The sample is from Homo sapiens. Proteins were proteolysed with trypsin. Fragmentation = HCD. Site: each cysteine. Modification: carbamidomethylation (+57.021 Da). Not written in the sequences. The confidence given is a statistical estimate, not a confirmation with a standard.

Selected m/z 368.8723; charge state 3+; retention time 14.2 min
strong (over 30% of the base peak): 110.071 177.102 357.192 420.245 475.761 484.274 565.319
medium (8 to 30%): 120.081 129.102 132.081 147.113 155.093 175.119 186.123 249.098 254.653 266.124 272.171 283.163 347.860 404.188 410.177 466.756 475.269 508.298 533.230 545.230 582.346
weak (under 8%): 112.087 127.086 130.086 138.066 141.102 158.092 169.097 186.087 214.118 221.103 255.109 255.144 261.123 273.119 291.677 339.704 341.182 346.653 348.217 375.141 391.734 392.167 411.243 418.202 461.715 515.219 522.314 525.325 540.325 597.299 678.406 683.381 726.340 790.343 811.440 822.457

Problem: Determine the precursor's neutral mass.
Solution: Applying (m/z − 1.00728) × 3 yields 1103.595 Da.

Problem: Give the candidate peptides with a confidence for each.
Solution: HQGSLGPRPR (prob. 99%)

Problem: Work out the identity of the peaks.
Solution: 175.119 is y1; 272.171 is y2; 525.325 is y4; 582.346 is y5; 291.677 is y5^2+; 348.217 is y6^2+; 391.734 is y7^2+; 420.245 is y8^2+; 484.274 is y9^2+; 266.124 is b2; 410.177 is b4; 158.092 is y1-NH3; 255.144 is y2-NH3; 411.243 is y3-NH3; 508.298 is y4-NH3; 254.653 is y4-NH3^2+; 565.319 is y5-NH3; 283.163 is y5-NH3^2+; 678.406 is y6-NH3; 339.704 is y6-NH3^2+; 822.457 is y8-NH3; 475.269 is y9-H2O^2+; 475.761 is y9-NH3^2+; 249.098 is b2-NH3; 392.167 is b4-H2O; 186.087 is internal-QG; 255.109 is internal-QGS-H2O; 273.119 is internal-QGS; 110.071 is immonium H; 112.087 is immonium R-NH3

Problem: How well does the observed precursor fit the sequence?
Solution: The mass error is +0.2 ppm, as the calculated m/z is 368.8722.